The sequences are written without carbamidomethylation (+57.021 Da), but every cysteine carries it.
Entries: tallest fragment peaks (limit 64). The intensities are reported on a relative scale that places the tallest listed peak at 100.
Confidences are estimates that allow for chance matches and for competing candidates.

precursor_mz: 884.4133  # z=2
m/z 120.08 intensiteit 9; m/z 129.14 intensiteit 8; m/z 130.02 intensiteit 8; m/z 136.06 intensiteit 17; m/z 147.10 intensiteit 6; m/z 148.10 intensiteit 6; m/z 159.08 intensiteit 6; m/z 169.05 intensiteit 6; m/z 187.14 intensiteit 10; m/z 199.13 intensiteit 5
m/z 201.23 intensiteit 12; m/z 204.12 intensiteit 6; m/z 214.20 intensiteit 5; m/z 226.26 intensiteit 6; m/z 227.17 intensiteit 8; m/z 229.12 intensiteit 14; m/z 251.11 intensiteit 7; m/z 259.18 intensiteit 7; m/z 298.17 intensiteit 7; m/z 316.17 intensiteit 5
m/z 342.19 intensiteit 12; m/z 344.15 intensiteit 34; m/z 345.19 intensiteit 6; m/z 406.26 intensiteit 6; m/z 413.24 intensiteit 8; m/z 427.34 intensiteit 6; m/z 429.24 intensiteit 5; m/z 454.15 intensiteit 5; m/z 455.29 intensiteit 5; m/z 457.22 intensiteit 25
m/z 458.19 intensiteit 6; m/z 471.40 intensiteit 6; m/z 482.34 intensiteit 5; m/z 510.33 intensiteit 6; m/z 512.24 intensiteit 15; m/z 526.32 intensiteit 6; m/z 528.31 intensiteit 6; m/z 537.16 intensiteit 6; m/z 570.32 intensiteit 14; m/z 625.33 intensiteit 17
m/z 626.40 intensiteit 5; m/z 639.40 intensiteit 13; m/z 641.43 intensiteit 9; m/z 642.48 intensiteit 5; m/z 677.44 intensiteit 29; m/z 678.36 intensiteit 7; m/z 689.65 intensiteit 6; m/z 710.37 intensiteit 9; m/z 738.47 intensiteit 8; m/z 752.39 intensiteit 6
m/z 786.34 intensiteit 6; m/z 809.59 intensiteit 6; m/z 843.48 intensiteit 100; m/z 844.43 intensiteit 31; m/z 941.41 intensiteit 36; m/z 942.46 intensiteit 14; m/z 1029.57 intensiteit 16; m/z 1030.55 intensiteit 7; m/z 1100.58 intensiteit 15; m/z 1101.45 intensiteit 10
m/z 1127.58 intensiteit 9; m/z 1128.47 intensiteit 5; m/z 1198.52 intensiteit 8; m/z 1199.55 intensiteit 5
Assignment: DLDLLASVPS(ph)PSSSGSR - 85%
PTMs: phosphorylation on S10
Cleavages seen: 8 of 16
Source protein: Stromal membrane-associated protein 2 (SMAP2, Q8WU79)
Taxon: Homo sapiens
Order taken from the database: D1-L2, S7-V8, P9-S10, P11-S13, S14-R17
Fragment assignments:
406.26 → y4+
677.44 → y7+
941.41 → y9+
471.40 → y9++
1127.58 → y11+
1198.52 → y12+
229.12 → b2+
344.15 → b3+
457.22 → b4+
570.32 → b5+
641.43 → b6+
843.48 → y9-H3PO4+
1029.57 → y11-H3PO4+
1100.58 → y12-H3PO4+
710.37 → b7-H2O+
809.59 → b8-H2O+
201.23 → a2+
316.17 → a3+
429.24 → a4+
458.19 → b4+ 13C
678.36 → y7+ 13C
1030.55 → y11-H3PO4+ 13C
1101.45 → y12-H3PO4+ 13C
1128.47 → y11+ 13C
1199.55 → y12+ 13C

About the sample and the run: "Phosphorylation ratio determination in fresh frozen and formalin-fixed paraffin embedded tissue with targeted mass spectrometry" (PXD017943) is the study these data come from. Sample species: Homo sapiens. Conditions of this sample: material: fresh frozen brain tissue; clinical group: normal brain. Instrument of acquisition: Orbitrap Fusion Lumos. The fragment scans are low resolution (about ±0.5 m/z).